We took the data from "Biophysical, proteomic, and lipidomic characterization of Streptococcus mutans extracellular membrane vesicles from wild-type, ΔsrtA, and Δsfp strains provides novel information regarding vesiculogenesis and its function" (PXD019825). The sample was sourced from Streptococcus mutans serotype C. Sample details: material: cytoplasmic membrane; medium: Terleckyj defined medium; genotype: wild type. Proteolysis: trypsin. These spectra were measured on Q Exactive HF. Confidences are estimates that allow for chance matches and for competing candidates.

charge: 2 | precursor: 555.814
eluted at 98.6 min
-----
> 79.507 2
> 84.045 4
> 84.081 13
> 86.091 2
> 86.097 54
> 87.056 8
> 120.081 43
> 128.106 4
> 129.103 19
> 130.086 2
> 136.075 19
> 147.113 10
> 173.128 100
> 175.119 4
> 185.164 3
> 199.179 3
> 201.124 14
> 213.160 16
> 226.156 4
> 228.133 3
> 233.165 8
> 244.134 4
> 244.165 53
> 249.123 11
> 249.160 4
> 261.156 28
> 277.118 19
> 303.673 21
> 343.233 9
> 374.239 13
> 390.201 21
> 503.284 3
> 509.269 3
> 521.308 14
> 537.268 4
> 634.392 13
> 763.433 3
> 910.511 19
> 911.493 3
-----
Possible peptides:
1. SIFEIFINK: 99%
Intensity explained: 72%
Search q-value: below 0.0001
Protein's organism: Streptococcus mutans
Measured neutral mass: 1109.613 Da
Order not fixed by the main ion series: S1-I2
Ions assigned: Imm-E-H2O at 84.045, Imm-K-NH3 at 84.081, Imm-L/I at 86.097, Imm-N at 87.056, Imm-F at 120.081, y1-H2O at 129.103, y1-NH3 at 130.086, y1 at 147.113, a2 at 173.128, b2 at 201.124, IN internal at 228.133, FE-CO internal at 249.123, y2 at 261.156, FE internal at 277.118, y3 at 374.239, IFE internal at 390.201, IFEI internal at 503.284, y4 at 521.308, FEIF internal at 537.268, y5 at 634.392, y6 at 763.433, y7 at 910.511